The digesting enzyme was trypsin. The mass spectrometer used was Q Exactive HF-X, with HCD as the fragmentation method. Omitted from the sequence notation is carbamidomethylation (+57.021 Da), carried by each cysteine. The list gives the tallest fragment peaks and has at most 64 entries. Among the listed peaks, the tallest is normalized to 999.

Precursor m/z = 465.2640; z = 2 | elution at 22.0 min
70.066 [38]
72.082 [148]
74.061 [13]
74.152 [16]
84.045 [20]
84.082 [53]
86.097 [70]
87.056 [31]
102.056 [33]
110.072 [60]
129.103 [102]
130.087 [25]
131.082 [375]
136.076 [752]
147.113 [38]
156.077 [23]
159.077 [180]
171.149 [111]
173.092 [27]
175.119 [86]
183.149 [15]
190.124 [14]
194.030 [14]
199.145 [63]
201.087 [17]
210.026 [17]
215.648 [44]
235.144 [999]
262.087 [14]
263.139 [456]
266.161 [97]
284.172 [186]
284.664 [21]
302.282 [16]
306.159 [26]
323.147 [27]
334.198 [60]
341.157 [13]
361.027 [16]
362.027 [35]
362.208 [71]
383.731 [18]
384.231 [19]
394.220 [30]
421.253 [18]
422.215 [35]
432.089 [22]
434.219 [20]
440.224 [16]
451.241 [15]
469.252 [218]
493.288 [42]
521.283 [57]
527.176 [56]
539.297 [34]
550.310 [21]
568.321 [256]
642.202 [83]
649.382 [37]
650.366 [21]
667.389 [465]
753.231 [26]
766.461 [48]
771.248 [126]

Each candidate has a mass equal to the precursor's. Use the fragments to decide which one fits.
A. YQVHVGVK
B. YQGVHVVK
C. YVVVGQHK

YVVVGQHK, option C.

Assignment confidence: very high
Fragment assignments:
| m/z | ion |
|---|---|
| 72.08 | V immonium |
| 84.05 | Q-17 immonium |
| 84.08 | K-17 immonium |
| 110.07 | H immonium |
| 129.10 | y1-18 |
| 130.09 | y1-17 |
| 136.08 | Y immonium |
| 147.11 | y1 |
| 171.15 | internal VV-28 |
| 199.15 | internal VV |
| 235.14 | a2 |
| 263.14 | b2 |
| 266.16 | y2-18 |
| 284.17 | y2 |
| 284.66 | y5^2 |
| 323.15 | internal GQH |
| 334.20 | y6^2 |
| 362.21 | b3 |
| 383.73 | y7^2 |
| 394.22 | y3-18 |
| 422.22 | internal VGQH |
| 451.24 | y4-18 |
| 469.25 | y4 |
| 568.32 | y5 |
| 650.37 | y6-17 |
| 667.39 | y6 |
| 766.46 | y7 |